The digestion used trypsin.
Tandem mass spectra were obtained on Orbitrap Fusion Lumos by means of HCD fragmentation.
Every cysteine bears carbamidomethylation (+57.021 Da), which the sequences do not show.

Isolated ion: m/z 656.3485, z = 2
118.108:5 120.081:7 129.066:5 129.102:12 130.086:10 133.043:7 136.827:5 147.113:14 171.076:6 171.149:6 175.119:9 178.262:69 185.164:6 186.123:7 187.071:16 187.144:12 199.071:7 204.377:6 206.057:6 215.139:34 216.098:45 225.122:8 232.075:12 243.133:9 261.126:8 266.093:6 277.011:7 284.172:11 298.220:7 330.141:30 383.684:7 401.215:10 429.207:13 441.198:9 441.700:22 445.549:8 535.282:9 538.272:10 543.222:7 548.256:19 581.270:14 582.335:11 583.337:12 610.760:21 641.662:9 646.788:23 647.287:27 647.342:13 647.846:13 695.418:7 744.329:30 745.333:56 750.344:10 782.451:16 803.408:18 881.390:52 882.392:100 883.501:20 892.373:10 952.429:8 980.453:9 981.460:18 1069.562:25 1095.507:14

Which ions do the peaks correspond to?
147.113 (y1) | 284.172 (y2) | 582.335 (y5) | 695.418 (y6) | 782.451 (y7) | 883.501 (y8) | 1069.562 (y10) | 535.282 (y10(2+)) | 243.133 (b2) | 129.102 (y1-H2O) | 130.086 (y1-NH3) | 225.122 (b2-H2O) | 215.139 (a2) | 647.342 (parent-H2O(2+)) | 647.846 (parent-H2O(2+) iso1)

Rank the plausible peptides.
EIGETSLAQVHK (very strong)

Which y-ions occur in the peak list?
y1, y2, y5, y6, y7, y8 and y10.

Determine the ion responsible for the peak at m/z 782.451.
mz=782.451; ion=y7; description=the last 7 residues (SLAQVHK), charge 1+

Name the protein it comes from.
Neurocan core protein (NCAN, A0A0A0MXI6, Papio anubis), residues 707 to 718.